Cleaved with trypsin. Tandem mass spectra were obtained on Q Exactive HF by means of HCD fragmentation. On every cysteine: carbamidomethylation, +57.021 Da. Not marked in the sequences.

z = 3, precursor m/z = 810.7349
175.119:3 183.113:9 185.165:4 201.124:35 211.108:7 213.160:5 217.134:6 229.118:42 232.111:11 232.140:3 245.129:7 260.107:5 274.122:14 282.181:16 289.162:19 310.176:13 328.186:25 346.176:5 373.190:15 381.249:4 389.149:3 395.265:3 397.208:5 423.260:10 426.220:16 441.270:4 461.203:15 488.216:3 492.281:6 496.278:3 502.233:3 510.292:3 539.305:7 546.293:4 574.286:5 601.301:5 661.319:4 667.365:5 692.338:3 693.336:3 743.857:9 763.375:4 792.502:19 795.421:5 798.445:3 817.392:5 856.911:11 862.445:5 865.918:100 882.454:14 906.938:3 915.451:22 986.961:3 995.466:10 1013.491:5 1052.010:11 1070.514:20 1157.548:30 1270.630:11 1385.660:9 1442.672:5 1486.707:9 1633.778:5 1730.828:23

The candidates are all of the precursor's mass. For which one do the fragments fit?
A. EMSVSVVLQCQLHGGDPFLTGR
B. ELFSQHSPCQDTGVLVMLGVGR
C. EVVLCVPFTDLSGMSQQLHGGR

C, sequence EVVLCVPFTDLSGMSQQLHGGR. Matched b and y ion counts: 3 for A, 2 for B and 27 for C.

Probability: 99%
Fragment annotation:
175.12	y1
185.17	internal-VL-28
201.12	a2
211.11	b2-18
213.16	internal-VL
217.13	internal-PF-28
229.12	b2
232.11	internal-CV-28
232.14	y2
245.13	internal-PF
260.11	internal-CV
274.12	internal-LC
289.16	y3
310.18	b3-18
328.19	b3
346.18	internal-PFT
373.19	internal-VLC
423.26	b4-18
426.22	y4
441.27	b4
461.20	internal-PFTD
539.31	y5
574.29	internal-PFTDL
601.30	b5
661.32	internal-PFTDLS
667.37	y6
693.34	y13^2
743.86	y14^2
795.42	y7
817.39	y15^2
856.91	y16-18^2
865.92	y16^2
882.45	y8
906.94	y17-17^2
915.45	y17^2
986.96	y18-17^2
995.47	y18^2
1013.49	y9
1052.01	y19^2
1070.51	y10
1157.55	y11
1270.63	y12
1385.66	y13
1486.71	y14
1633.78	y15
1730.83	y16